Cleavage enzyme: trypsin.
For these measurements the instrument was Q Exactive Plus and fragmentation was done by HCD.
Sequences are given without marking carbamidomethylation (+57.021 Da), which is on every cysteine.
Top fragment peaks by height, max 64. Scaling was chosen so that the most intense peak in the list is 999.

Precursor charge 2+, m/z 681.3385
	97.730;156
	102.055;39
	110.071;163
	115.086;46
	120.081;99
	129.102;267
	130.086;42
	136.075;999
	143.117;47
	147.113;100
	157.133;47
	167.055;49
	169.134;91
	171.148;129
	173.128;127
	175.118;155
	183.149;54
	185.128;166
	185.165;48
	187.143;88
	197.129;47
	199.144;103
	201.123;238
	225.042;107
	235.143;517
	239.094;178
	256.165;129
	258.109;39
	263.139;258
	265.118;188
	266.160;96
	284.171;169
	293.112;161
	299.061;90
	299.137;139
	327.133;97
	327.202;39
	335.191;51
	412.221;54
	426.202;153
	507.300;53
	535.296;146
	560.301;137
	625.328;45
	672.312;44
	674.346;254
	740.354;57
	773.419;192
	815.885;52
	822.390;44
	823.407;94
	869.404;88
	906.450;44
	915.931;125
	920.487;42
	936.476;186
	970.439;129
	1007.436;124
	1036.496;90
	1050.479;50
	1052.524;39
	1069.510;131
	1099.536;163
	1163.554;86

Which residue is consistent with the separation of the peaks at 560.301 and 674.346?
Observed 114.045, residue mass 114.043, matched to asparagine (N).

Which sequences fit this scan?
YVYYVNGPATSK 99%

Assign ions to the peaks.
136.075 immonium Y
235.143 a2
129.102 y1-H2O
263.139 b2
674.346 y7
773.419 y8
936.476 y9
1099.536 y10
426.202 b3
560.301 y6
147.113 y1
335.191 y3
130.086 y1-NH3
Looks chimeric with: YEVTEDVYTSR/2 at m/z 681.31, with y1 175.118, b2 293.112, y5 625.328, y6 740.354, y7 869.404, y9 1069.510